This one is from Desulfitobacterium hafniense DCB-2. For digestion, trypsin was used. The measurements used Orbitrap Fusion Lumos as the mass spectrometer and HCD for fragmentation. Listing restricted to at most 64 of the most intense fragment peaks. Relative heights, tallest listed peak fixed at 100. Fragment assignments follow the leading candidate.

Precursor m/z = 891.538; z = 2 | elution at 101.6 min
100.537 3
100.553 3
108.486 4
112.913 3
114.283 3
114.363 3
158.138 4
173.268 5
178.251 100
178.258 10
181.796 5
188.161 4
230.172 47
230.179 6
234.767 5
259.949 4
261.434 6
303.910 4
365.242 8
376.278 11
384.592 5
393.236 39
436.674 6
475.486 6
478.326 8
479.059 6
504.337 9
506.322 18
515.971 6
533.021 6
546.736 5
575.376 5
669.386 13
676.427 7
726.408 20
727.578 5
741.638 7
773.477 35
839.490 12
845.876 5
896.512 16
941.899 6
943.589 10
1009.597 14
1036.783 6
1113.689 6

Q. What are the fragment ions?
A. whole tag at 230.172, a1 at 365.242, y1 at 376.278, b1 at 393.236, a2 at 478.326, y2 at 504.337, b2 at 506.322, y3 at 575.376, b3 at 669.386, y4 at 676.427, b4 at 726.408, y5 at 773.477, b5 at 839.490, b6 at 896.512, y7 at 943.589, b7 at 1009.597, y9 at 1113.689

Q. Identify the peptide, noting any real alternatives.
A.
1. [+229.1629]-YIYGIGLPTAQK[+229.1629] | 99%

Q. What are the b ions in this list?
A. b1, b2, b3, b4, b5, b6 and b7.